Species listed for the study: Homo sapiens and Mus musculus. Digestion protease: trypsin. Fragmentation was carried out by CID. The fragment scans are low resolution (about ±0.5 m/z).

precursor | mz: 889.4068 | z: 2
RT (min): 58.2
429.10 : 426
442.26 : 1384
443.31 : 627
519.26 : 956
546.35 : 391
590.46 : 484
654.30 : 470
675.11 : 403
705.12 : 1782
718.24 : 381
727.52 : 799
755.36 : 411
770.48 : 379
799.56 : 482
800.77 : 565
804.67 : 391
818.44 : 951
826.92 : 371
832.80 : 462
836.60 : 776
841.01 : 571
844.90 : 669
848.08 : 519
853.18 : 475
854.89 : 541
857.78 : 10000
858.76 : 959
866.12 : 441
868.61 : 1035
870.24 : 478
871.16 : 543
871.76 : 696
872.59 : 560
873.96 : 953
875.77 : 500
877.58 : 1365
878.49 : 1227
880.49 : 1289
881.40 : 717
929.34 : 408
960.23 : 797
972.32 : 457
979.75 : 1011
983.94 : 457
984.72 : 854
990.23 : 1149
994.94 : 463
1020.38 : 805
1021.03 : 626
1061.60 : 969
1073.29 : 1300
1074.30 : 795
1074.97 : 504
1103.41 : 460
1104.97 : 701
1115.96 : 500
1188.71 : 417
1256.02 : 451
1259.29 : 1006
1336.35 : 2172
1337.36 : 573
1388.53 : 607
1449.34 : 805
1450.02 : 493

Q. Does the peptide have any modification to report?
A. Yes, record a TMT 6/10/11-plex tag on the N-terminus, carbamidomethylation on C1 and carbamidomethylation on C8.

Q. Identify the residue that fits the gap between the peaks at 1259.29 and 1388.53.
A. That is a gap of 129.24, so it matches glutamate (E) (residue mass 129.04).

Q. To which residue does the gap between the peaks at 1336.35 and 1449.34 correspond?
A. It works out to 112.99, which fits leucine or isoleucine (L/I) (residue mass 113.08).

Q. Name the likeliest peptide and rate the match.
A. (tmt)-C(cam)EADINEC(cam)DIPGR
P(correct): 0.99
Competing matches: n/a

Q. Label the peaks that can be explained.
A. {"b9": 1336.35, "b4": 705.12, "y4": 442.26, "y9": 1073.29, "precursor-H2O 2+": 880.49, "y11": 1259.29, "b2": 519.26, "b5": 818.44, "b10": 1449.34, "y8": 960.23, "y9 13C": 1074.30, "y12": 1388.53, "b9 13C": 1337.36}

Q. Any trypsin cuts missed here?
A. Missed cleavages: none.

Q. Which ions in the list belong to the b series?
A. b2, b4, b5, b9 and b10.